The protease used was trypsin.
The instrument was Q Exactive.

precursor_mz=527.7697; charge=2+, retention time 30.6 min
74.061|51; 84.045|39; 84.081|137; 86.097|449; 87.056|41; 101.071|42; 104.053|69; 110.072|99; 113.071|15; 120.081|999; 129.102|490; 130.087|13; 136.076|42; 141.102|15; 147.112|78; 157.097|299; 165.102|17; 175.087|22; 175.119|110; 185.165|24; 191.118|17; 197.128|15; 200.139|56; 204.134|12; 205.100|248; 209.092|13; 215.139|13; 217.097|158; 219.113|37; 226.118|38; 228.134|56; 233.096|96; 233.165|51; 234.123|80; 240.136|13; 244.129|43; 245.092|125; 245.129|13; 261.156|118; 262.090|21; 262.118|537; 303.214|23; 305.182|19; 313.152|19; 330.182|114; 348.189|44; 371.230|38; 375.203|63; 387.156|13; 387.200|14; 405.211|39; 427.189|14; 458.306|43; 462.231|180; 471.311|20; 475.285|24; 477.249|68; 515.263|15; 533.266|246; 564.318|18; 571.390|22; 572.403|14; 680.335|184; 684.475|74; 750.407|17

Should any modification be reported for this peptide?
No reportable modification.

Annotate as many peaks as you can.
{"y(1) +K": 147.11, "y(2) +N": 261.16, "y(3) +S": 348.19, "y(4) +G": 405.21, "y(5) +G": 462.23, "y(6) +A": 533.27, "y(7) +F": 680.34, "b(2) +FN": 262.12, "b(3) +L": 375.20, "y(1)-H2O": 129.10, "y(1)-NH3": 130.09, "y(2)-NH3": 244.13, "y(3)-H2O": 330.18, "y(4)-H2O": 387.20, "y(6)-H2O": 515.26, "b(2)-NH3": 245.09, "a(2)": 234.12, "internal-FA-CO": 191.12, "internal-NL-CO": 200.14, "internal-FA": 219.11, "internal-NL": 228.13, "immonium K-NH3": 84.08, "immonium L/I": 86.10, "immonium N": 87.06, "immonium F": 120.08}

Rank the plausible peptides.
FNLFAGGSNK [99%]

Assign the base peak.
The ion immonium F gives the peak at m/z 120.081; it corresponds to the immonium ion of phenylalanine.

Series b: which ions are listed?
b2 and b3.

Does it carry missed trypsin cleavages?
No, none.

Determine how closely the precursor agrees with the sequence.
The theoretical value, m/z 527.7694, yields a relative error of +0.5 ppm.